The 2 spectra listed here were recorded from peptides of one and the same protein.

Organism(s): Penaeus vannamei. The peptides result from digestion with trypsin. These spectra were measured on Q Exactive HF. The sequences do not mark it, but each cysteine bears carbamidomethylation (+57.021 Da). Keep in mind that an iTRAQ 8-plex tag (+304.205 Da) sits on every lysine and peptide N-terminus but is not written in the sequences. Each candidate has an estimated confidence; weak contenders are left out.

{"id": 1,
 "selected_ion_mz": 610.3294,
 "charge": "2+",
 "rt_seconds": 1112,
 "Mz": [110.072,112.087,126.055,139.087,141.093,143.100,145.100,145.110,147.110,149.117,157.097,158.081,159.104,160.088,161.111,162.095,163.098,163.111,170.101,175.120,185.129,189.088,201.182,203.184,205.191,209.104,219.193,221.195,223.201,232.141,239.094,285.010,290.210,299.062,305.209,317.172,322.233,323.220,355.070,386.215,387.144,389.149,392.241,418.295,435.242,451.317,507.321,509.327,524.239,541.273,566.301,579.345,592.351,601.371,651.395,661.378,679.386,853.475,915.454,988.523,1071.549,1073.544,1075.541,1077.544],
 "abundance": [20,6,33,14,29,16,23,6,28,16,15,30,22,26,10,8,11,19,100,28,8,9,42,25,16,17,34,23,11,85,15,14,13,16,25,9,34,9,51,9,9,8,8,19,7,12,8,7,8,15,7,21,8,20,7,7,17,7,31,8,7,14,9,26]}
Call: SSSLPPDGR
ID confidence: high
Matched peaks: 175.120 (y1), 232.141 (y2), 541.273 (y5), 392.241 (b1), 566.301 (b3), 679.386 (b4), 988.523 (b7), 524.239 (y5-NH3), 661.378 (b4-H2O), 651.395 (a4), 112.087 (immonium R-NH3)

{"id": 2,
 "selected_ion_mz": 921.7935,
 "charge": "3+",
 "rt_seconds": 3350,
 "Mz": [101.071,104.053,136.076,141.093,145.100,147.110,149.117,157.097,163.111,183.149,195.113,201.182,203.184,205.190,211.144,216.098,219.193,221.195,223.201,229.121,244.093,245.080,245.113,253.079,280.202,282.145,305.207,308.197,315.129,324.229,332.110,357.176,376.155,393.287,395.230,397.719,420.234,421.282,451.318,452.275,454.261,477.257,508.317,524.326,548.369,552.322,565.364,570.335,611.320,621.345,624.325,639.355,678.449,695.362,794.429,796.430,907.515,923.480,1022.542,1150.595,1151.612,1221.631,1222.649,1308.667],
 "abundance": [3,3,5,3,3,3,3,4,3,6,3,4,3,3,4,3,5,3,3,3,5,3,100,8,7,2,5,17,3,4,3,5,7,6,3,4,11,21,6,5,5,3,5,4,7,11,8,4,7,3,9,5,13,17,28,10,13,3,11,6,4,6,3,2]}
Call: DGFAVLDQASSDELQSPPILMPE
ID confidence: high
Matched peaks: 245.113 (y2), 376.155 (y3), 796.430 (y7), 420.234 (b1), 477.257 (b2), 624.325 (b3), 695.362 (b4), 794.429 (b5), 907.515 (b6), 1022.542 (b7), 1150.595 (b8), 1221.631 (b9), 1308.667 (b10), 183.149 (internal-PI-CO), 195.113 (internal-PP), 211.144 (internal-PI), 216.098 (internal-QS), 244.093 (internal-DQ), 282.145 (internal-SPP), 308.197 (internal-PPI), 315.129 (internal-DQA), 332.110 (internal-SDE), 357.176 (internal-LDQ), 552.322 (internal-PPILM), 101.071 (immonium Q), 104.053 (immonium M)

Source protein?
Putative acidic repeat-containing protein-like (C7M84_002002, A0A3R7MKN9).

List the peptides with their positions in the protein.
SSSLPPDGR (53-61), DGFAVLDQASSDELQSPPILMPE (62-84).

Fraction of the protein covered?
Coverage = 32/288 residues = 11%.